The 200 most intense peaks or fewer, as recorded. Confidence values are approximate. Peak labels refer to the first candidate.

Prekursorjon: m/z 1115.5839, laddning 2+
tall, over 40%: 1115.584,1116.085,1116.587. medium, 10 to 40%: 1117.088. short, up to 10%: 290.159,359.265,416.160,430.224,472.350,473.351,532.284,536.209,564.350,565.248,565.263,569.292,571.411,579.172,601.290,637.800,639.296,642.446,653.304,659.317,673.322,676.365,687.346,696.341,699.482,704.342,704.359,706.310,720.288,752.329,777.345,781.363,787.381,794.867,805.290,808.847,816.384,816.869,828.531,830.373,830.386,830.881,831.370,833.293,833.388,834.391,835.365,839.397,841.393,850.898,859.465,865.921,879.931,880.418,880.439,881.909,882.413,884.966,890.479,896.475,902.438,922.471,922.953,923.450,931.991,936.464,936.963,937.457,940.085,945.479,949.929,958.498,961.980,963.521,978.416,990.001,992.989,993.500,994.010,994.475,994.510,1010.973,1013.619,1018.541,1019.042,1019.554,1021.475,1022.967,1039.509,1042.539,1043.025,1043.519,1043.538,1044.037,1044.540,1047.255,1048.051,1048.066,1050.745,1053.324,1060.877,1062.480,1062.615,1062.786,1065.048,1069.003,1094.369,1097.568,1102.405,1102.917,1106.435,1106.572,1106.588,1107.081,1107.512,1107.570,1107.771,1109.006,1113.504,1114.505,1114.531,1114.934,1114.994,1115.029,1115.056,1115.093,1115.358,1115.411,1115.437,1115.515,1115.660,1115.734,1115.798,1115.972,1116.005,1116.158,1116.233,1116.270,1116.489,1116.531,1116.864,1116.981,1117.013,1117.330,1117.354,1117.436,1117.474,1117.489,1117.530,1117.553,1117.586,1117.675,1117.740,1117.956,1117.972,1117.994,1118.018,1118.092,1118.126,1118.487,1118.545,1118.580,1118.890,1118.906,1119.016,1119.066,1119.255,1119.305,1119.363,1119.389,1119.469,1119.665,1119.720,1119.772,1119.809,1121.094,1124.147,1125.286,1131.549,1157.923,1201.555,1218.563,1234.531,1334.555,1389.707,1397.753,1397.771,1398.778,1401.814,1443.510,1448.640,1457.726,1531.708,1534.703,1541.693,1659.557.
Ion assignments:
- 359.265: y3 +LVK
- 472.350: y4 +L
- 571.411: y5 +V
- 642.446: y6 +A
- 699.482: y7 +G
- 1397.771: y13
- 1018.541: y19(2+)
- 704.342: b7
- 833.388: b8 +E
- 637.800: b12(2+)
- 1531.708: b14 +EQ
- 794.867: b15(2+) +G
- 830.373: b16(2+) +A
- 879.931: b17(2+) +V
- 936.464: b18(2+) +L
- 992.989: b19(2+) +L
- 1042.539: b20(2+) +V
- 290.159: b3-18
- 1106.572: parent-18(2+)
- 1107.081: parent-17(2+)
- 1115.584: parent(2+)
- 473.351: y4 M+1
- 830.881: b16(2+) M+1
- 834.391: b8 M+1
- 880.439: b17(2+) M+1
- 936.963: b18(2+) M+1
- 937.457: b18(2+) M+2
- 993.500: b19(2+) M+1
- 994.010: b19(2+) M+2
- 994.510: b19(2+) M+3
- 1019.042: y19(2+) M+1
Leading candidate: HGIGTTHEPWTGEQGAVLLVK
Conf.: very strong
Also possible: none found
Mods: none | Molecular formula: C100H156N28O30 | Monoisotopic mass: 2229.1542 Da | Error: -0.4 ppm | Intensity explained: 29% | Bond coverage: 11 of 20 | Stretches of unproven order: H1-G2, I3-H7, P9-G12, E13-Q14

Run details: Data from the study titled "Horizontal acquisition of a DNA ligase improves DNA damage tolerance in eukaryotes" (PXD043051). Biological source: Adineta vaga. Sample conditions: material: whole animal soluble protein extract. The proteins had been digested by trypsin. The data come from timsTOF Pro.